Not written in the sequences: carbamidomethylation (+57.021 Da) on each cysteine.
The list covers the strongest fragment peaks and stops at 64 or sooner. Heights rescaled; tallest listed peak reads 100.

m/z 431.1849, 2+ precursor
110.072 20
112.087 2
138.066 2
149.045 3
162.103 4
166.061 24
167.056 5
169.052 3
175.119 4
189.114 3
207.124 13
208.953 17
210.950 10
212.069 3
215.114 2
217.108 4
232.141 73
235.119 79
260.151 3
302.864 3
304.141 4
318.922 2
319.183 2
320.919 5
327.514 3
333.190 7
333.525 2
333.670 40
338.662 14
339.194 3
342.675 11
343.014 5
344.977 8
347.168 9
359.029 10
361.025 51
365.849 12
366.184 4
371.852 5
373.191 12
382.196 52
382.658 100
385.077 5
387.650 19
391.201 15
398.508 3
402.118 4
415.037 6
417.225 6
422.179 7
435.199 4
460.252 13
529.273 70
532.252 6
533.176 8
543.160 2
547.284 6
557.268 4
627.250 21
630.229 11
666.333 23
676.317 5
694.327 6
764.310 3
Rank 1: PHS(+79.97)IDGR, 99%
Formula: C32H53N12O14P
Calculated mass: 860.3542 Da
Intensity explained: 65%
Bonds covered: 6 of 6
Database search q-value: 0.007
Protein: Heterogeneous nuclear ribonucleoproteins A2/B1 (HNRNPA2B1, P22626)
Protein positions: 83-89
Protein's organism: Homo sapiens
Precursor neutral mass: 860.355 Da
Annotation:
110.072 20 imm H
112.087 2 imm R-NH3
138.066 2 ?
149.045 3 ?
162.103 4 ?
166.061 24 ?
167.056 5 ?
169.052 3 ?
175.119 4 y1
189.114 3 ?
207.124 13 a2
208.953 17 ?
210.950 10 ?
212.069 3 ?
215.114 2 y2-NH3
217.108 4 b2-H2O
232.141 73 y2
235.119 79 b2
260.151 3 ?
302.864 3 ?
304.141 4 b3-H3PO4
318.922 2 ?
319.183 2 ?
320.919 5 ?
327.514 3 ?
333.190 7 ?
333.525 2 ?
333.670 40 y6-H3PO4++
338.662 14 ?
339.194 3 ?
342.675 11 ?
343.014 5 ?
344.977 8 ?
347.168 9 y3
359.029 10 ?
361.025 51 ?
365.849 12 ?
366.184 4 ?
371.852 5 ?
373.191 12 ?
382.196 52 p-H3PO4++
382.658 100 y6++
385.077 5 ?
387.650 19 ?
391.201 15 ?
398.508 3 ?
402.118 4 b3
415.037 6 ?
417.225 6 b4-H3PO4
422.179 7 p-H2O++
435.199 4 ?
460.252 13 y4
529.273 70 y5-H3PO4
532.252 6 b5-H3PO4
533.176 8 internal-HS(+79.97)ID
543.160 2 ?
547.284 6 ?
557.268 4 ?
627.250 21 y5
630.229 11 b5
666.333 23 y6-H3PO4
676.317 5 ?
694.327 6 ?
764.310 3 y6

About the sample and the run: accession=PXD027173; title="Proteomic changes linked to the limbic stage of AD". In terms of species, the sample is from Homo sapiens. Conditions of this sample: material: brain tissue, entorhinal cortex; clinical group: Alzheimer's disease (Braak stage III-IV); extract: Fe(III)-IMAC phosphopeptide enrichment. Proteolysis was carried out with trypsin. Note that the data were acquired on Q Exactive HF with HCD fragmentation.